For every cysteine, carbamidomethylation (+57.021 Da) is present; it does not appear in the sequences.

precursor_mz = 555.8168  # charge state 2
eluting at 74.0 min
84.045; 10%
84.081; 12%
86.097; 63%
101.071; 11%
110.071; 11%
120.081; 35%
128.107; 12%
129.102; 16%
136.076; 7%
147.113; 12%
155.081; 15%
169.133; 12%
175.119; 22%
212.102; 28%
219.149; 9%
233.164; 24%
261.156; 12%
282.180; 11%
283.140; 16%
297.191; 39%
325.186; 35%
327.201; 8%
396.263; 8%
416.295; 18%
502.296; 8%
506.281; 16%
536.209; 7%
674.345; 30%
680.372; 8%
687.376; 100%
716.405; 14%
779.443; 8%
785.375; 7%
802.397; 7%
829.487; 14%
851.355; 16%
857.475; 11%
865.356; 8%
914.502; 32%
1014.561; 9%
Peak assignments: 86.097 is imm(L/I) | 169.133 is a(2) | 175.119 is y(1) | 212.102 is int(PGG) | 325.186 is int(PGGL) | 506.281 is y(10)^2 | 687.376 is y(6) | 857.475 is y(8) | 914.502 is y(9)
Suggested sequence: VPGGLPTSNLR - 0.99
Chemical formula: C48H83N15O15
Monoisotopic mass: 1109.6193 Da
Error: -0.2 ppm
Bonds covered: 5 of 10
From protein: Neuron navigator 1 (Nav1, Q8CH77)
Location: 79-89
Order taken from the database: G4-L5, P6-L10

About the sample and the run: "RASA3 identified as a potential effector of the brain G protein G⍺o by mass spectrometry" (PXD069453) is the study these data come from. Species of origin: Mus musculus. Conditions of this sample: material: whole brain lysate immunoprecipitate; treatment: anti-Gαo IP, GTPγS; dose: 100 µM nucleotide; extract: gel plug in-gel tryptic digest. The peptides result from digestion with trypsin. The mass spectrometer used for acquisition was Q Exactive Plus.